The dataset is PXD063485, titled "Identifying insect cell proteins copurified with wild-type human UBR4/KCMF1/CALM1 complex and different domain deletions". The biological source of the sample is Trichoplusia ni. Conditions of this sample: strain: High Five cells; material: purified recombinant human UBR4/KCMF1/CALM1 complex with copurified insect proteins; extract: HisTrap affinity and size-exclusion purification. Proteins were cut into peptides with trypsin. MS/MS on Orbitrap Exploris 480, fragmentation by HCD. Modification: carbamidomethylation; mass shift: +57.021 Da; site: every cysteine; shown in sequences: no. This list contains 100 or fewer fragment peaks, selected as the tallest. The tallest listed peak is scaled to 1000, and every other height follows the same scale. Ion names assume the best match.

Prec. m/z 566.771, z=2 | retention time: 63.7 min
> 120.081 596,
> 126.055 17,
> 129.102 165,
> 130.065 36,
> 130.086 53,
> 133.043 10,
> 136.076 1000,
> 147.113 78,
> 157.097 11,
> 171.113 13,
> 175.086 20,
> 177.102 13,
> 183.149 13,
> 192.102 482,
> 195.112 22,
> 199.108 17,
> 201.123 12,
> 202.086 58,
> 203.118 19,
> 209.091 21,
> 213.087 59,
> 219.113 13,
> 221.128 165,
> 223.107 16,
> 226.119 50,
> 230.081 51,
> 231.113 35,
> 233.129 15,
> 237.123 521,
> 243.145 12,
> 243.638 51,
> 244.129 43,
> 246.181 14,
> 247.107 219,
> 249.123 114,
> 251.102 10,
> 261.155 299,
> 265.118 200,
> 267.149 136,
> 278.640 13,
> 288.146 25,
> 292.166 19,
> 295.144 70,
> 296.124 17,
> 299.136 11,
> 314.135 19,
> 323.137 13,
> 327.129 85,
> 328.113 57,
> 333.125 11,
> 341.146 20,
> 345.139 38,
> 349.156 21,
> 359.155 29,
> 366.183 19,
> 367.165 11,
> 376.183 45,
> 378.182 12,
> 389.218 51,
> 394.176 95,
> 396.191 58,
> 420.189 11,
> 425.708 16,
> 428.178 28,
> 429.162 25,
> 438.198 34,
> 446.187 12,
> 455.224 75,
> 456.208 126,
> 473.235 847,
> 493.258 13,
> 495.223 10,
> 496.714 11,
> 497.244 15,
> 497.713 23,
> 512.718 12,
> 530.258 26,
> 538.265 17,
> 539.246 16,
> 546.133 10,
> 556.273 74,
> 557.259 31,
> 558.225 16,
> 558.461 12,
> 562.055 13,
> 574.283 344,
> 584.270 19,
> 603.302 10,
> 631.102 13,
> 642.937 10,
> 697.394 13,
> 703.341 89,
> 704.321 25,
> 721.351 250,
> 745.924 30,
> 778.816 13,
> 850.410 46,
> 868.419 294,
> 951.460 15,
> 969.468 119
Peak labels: y1 +K at 147.113 | y2 +N at 261.155 | y3 +D at 376.183 | y4 +P at 473.235 | y4++ at 237.123 | y5 +T at 574.283 | y6 +F at 721.351 | y7 +F at 868.419 | y8 +T at 969.468 | b2 +YT at 265.118 | y1-H2O at 129.102 | y1-NH3 at 130.086 | y2-H2O at 243.145 | y2-NH3 at 244.129 | y3-NH3 at 359.155 | y4-H2O at 455.224 | y4-NH3 at 456.208 | y5-H2O at 556.273 | y5-NH3 at 557.259 | y5-H2O++ at 278.640 | y6-H2O at 703.341 | y6-NH3 at 704.321 | y7-H2O at 850.410 | y7-H2O++ at 425.708 | y8-H2O at 951.460 | b2-H2O at 247.107 | b3-H2O at 394.176 | TP-CO internal at 171.113 | TP internal at 199.108 | PD internal at 213.087 | TF-CO internal at 221.128 | TF-H2O internal at 231.113 | TF internal at 249.123 | FF-CO internal at 267.149 | FF internal at 295.144 | TPD-H2O internal at 296.124 | TPD internal at 314.135 | PDN internal at 327.129 | TFF-H2O internal at 378.182 | TFF internal at 396.191 | TPDN internal at 428.178 | immonium F at 120.081 | immonium Y at 136.076
Sequence: YTFFTPDNK
Probability: 99%
Mods: none
Calculated monoisotopic mass: 1131.5237 Da
Explained intensity: 80%
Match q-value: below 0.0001
Protein: Rho guanine nucleotide exchange factor 28 (LOC113495890, A0A7E5VQY6)
Protein positions: 764-772
Order not shown by the fragments: none